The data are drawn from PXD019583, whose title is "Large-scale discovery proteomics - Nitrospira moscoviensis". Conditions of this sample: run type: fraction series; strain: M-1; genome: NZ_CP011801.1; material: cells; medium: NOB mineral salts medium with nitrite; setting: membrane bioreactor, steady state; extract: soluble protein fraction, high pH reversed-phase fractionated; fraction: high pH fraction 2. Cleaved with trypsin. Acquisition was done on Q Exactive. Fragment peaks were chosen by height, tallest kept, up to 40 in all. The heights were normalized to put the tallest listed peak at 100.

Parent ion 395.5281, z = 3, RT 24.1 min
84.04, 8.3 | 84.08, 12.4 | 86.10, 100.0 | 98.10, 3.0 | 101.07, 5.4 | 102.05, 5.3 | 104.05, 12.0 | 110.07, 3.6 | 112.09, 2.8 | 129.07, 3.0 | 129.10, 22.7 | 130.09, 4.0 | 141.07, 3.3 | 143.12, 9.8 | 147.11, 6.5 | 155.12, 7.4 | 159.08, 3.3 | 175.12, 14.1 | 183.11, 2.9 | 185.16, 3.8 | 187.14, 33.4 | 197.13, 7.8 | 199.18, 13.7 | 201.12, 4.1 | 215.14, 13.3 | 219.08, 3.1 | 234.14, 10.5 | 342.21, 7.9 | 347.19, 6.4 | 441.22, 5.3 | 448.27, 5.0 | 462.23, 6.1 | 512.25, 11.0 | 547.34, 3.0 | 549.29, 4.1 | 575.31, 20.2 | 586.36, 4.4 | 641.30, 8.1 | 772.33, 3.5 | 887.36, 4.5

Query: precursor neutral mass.
First m/z − 1.00728, then × 3: 1183.562 Da.

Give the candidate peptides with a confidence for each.
IIADMEAHER
Estimated confidence: very high, 99%
Other possibilities: n/a

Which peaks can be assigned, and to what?
84.04 (imm. E-H2O) | 86.10 (imm. L/I) | 102.05 (imm. E) | 104.05 (imm. M) | 110.07 (imm. H) | 112.09 (imm. R-NH3) | 175.12 (y1) | 199.18 (a2) | 441.22 (y3) | 512.25 (y4) | 641.30 (y5) | 887.36 (y7)

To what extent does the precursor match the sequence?
Calc. m/z 395.5291, error -2.6 ppm.

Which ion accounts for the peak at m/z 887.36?
For m/z 887.36, the assignment is y7: the last 7 residues (DMEAHER), charge 1+.

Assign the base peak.
The identity of the m/z 86.10 peak is imm. L/I: the immonium ion of leucine or isoleucine.